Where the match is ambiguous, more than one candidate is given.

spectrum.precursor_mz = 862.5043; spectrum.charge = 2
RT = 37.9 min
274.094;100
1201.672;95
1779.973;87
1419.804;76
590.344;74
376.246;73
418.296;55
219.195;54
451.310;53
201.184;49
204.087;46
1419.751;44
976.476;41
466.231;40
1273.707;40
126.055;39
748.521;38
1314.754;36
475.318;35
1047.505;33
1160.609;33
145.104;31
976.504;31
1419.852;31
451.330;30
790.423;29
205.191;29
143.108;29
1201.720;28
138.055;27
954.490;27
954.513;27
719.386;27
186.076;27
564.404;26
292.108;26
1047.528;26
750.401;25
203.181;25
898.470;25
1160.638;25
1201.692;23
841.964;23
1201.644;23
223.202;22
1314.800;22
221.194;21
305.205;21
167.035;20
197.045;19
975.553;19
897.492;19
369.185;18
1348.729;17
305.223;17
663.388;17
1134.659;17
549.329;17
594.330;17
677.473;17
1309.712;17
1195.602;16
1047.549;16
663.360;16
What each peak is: b1 (376.246) | y1 (451.310) | b2 (475.318) | y2 (564.404) | b3 (590.344) | y3 (677.473) | b4 (719.386) | y4 (748.521) | b5 (790.423) | b7 (976.476) | b8 (1047.528) | y8 (1134.659) | b9 (1160.609) | b10 (1273.707)
Likeliest peptide: [+304.2054]-AVDEAADALLK[+304.2054], 0.99
Modifications: an iTRAQ 8-plex tag on the N-terminus and an iTRAQ 8-plex tag on K11 | Chemical formula: C62[13C]14H130N18[15N]2O24 | Calculated monoisotopic mass: 1722.9977 Da | Bonds covered: 9 of 10 | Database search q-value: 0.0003 | Source protein: MICOS complex subunit MIC60 (IMMT, A0ABI7VZU1) | Precursor neutral mass: 1722.994 Da | Order not shown by the fragments: A6-D7

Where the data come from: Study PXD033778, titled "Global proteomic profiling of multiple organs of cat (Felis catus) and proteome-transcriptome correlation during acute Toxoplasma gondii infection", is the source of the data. Source organism: Felis catus. Sample details: time: 7 days post-infection. Peptides were produced with trypsin as the protease. Spectra from TripleTOF 5600.